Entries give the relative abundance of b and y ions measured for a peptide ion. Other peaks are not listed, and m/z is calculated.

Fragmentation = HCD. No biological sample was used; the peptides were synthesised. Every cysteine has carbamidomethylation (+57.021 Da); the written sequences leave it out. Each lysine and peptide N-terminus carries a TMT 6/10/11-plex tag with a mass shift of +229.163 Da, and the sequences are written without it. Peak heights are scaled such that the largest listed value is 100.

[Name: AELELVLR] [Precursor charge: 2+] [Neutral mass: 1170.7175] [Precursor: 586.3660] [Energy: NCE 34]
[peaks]
(175.119 100%) (y1)
(301.207 17%) (b1)
(430.250 17%) (b2)
(500.355 33%) (y4)
(672.377 67%) (b4)
(742.482 17%) (y6)
(785.461 67%) (b5)
(871.525 8%) (y7)
(884.529 50%) (b6)
(997.613 17%) (b7)

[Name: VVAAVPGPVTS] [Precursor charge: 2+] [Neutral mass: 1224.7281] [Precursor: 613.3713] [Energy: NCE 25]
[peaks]
(207.098 5%) (y2)
(329.239 1%) (b1)
(403.219 5%) (y4)
(460.240 2%) (y5)
(499.344 1%) (b3)
(557.293 60%) (y6)
(570.381 19%) (b4)
(669.450 100%) (b5)
(823.524 10%) (b7)
(1019.645 4%) (b9)

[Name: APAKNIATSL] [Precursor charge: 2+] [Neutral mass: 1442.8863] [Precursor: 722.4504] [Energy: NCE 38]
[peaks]
(132.102 2%) (y1)
(219.134 9%) (y2)
(301.207 98%) (b1)
(391.219 2%) (y4)
(398.260 5%) (b2)
(469.297 7%) (b3)
(470.803 64%) (b5²⁺)
(527.345 69%) (b6²⁺)
(562.863 100%) (b7²⁺)
(572.350 6%) (y9²⁺)
(613.387 51%) (b8²⁺)
(656.903 33%) (b9²⁺)
(940.598 11%) (b5)
(975.604 5%) (y7)
(1046.641 4%) (y8)
(1053.682 4%) (b6)
(1124.719 3%) (b7)
(1143.693 56%) (y9)

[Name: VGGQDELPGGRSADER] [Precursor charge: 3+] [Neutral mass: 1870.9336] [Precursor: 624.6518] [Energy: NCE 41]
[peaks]
(175.119 33%) (y1)
(304.162 100%) (y2)
(329.239 10%) (b1)
(386.260 6%) (b2)
(443.282 7%) (b3)
(472.731 5%) (y9²⁺)
(490.226 1%) (y4)
(529.273 7%) (y10²⁺)
(571.340 9%) (b4)
(577.258 4%) (y5)
(593.794 7%) (y11²⁺)
(648.349 2%) (b11²⁺)
(686.367 40%) (b5)
(727.383 1%) (b13²⁺)
(772.358 4%) (y15²⁺)
(784.897 18%) (b14²⁺)
(815.410 26%) (b6)
(849.418 2%) (b15²⁺)
(944.454 2%) (y9)

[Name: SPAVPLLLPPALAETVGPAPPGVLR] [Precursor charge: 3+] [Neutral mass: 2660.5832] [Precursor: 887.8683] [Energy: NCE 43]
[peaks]
(175.119 9%) (y1)
(271.176 1%) (y5²⁺)
(288.203 3%) (y2)
(317.202 15%) (b1)
(319.703 1%) (y6²⁺)
(485.292 33%) (b3)
(541.346 5%) (y5)
(584.361 100%) (b4)
(638.398 19%) (y6)
(681.413 6%) (b5)
(709.436 2%) (y7)
(794.497 41%) (b6)
(806.488 30%) (y8)
(821.470 2%) (y17²⁺)
(863.510 40%) (y9)
(907.581 33%) (b7)
(962.578 10%) (y10)
(1020.665 23%) (b8)
(1063.626 9%) (y11)
(1192.668 6%) (y12)
(1263.706 8%) (y13)
(1376.790 2%) (y14)
(1447.827 2%) (y15)
(1544.880 5%) (y16)
(1641.932 5%) (y17)

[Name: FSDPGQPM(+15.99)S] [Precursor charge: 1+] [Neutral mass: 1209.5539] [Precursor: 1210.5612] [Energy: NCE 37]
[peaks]
(253.085 2%) (y2)
(350.138 9%) (y3)
(377.239 10%) (b1)
(464.271 10%) (b2)
(579.298 100%) (b3)
(676.350 2%) (b4)
(733.372 10%) (b5)
(861.430 16%) (b6)

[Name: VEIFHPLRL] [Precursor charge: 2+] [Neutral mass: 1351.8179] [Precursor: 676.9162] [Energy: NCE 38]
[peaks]
(132.102 12%) (y1)
(288.203 16%) (y2)
(329.239 52%) (b1)
(428.250 36%) (b5²⁺)
(458.281 74%) (b2)
(498.340 32%) (y4)
(533.318 31%) (b7²⁺)
(571.365 43%) (b3)
(611.369 57%) (b8²⁺)
(718.434 100%) (b4)
(782.467 23%) (y6)
(855.493 65%) (b5)
(895.551 33%) (y7)
(1024.594 52%) (y8)

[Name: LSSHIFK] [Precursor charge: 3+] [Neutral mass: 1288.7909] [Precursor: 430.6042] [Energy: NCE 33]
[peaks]
(327.692 36%) (b4²⁺)
(376.276 29%) (y1)
(384.234 8%) (b5²⁺)
(387.247 3%) (y4²⁺)
(430.286 5%) (b2)
(430.763 1%) (y5²⁺)
(517.318 5%) (b3)
(523.344 100%) (y2)
(636.428 23%) (y3)
(654.377 27%) (b4)

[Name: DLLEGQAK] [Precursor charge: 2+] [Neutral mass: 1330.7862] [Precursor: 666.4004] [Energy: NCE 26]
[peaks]
(345.197 37%) (b1)
(376.276 41%) (y1)
(447.313 70%) (y2)
(458.281 36%) (b2)
(571.365 67%) (b3)
(632.393 100%) (y4)
(700.408 79%) (b4)
(761.435 38%) (y5)
(874.520 77%) (y6)
(885.488 87%) (b6)
(956.525 35%) (b7)
(987.604 39%) (y7)

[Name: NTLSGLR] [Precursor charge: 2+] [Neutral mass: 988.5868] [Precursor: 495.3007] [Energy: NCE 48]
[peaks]
(175.119 100%) (y1)
(288.203 6%) (y2)
(344.213 37%) (b1)
(345.224 9%) (y3)
(432.257 11%) (y4)
(445.261 67%) (b2)
(545.341 6%) (y5)
(558.345 22%) (b3)
(645.377 22%) (b4)
(646.388 12%) (y6)
(702.398 17%) (b5)

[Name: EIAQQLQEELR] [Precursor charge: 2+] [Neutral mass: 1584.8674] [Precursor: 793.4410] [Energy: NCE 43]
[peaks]
(175.119 64%) (y1)
(288.203 59%) (y2)
(359.213 100%) (b1)
(417.246 19%) (y3)
(472.297 46%) (b2)
(543.334 51%) (b3)
(546.288 7%) (y4)
(671.393 46%) (b4)
(674.347 7%) (y5)
(787.431 9%) (y6)
(799.451 49%) (b5)
(912.535 13%) (b6)
(915.489 7%) (y7)
(1040.594 4%) (b7)
(1043.548 9%) (y8)
(1114.585 19%) (y9)
(1169.636 4%) (b8)
(1227.669 19%) (y10)
(1411.763 5%) (b10)

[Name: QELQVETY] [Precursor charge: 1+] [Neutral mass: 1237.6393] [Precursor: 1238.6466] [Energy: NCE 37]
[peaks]
(358.229 39%) (b1)
(487.271 100%) (b2)
(600.355 54%) (b3)
(728.414 82%) (b4)
(827.482 16%) (b5)
(956.525 12%) (b6)
(1057.573 1%) (b7)

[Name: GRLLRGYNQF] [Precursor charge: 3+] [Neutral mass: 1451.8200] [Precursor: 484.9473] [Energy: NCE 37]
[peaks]
(166.086 40%) (y1)
(222.150 21%) (b2²⁺)
(278.692 1%) (b3²⁺)
(287.192 3%) (b1)
(335.234 4%) (b4²⁺)
(413.285 7%) (b5²⁺)
(441.795 8%) (b6²⁺)
(523.327 46%) (b7²⁺)
(556.377 1%) (b3)
(580.349 100%) (b8²⁺)
(644.378 10%) (b9²⁺)
(669.461 3%) (b4)
(897.458 3%) (y7)
(1010.542 3%) (y8)